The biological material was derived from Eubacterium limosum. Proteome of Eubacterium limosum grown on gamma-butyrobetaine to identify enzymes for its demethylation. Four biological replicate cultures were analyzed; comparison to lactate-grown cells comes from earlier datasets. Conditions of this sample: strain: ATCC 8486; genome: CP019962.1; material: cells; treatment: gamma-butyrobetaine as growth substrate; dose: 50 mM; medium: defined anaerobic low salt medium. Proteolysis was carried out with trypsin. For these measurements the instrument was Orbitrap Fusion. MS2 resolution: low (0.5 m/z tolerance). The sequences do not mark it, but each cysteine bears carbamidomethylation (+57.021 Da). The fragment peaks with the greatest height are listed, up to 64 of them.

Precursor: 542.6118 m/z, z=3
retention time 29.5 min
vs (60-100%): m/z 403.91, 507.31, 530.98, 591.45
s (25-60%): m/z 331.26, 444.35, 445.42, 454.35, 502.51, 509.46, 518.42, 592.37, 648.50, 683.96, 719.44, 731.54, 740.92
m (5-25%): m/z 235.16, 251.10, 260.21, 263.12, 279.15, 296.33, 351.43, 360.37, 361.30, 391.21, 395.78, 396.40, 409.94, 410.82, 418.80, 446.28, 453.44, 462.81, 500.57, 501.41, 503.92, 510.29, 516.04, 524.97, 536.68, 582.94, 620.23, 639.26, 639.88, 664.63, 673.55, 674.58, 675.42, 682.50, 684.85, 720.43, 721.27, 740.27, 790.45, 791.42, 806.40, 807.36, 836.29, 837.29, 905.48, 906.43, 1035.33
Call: YVQDNTDAQFIALK, 99%
Calculated mass: 1624.8097 Da
Share of listed intensity explained: 56%
Neutral mass: 1624.814 Da
Order taken from the database: Y1-V2, D4-N5
Peak identities:
- 591.45: y5
- 683.96: b12(2+)
- 509.46: b9-H2O(2+)
- 454.35: b8(2+)
- 592.37: y5 13C
- 719.44: y6
- 444.35: y4
- 648.50: b11(2+)
- 331.26: y3
- 518.42: b9(2+)
- 731.54: b13-H2O(2+)
- 790.45: y7
- 418.80: b7(2+)
- 836.29: b7
- 395.78: y7(2+)
- 682.50: y12(2+)
- 453.44: y8(2+)
- 740.27: b13(2+)
- 720.43: y6 13C
- 620.23: b5
- 582.94: b10-H2O(2+)
- 360.37: y6(2+)
- 503.92: y9(2+)
- 791.42: y7 13C
- 260.21: y2
- 235.16: a2
- 837.29: b7 13C
- 905.48: y8
- 391.21: b3
- 263.12: b2
- 296.33: y5(2+)
- 639.26: b11-H2O(2+)
- 536.68: prec-H2O(3+)
- 906.43: y8 13C
- 1035.33: b9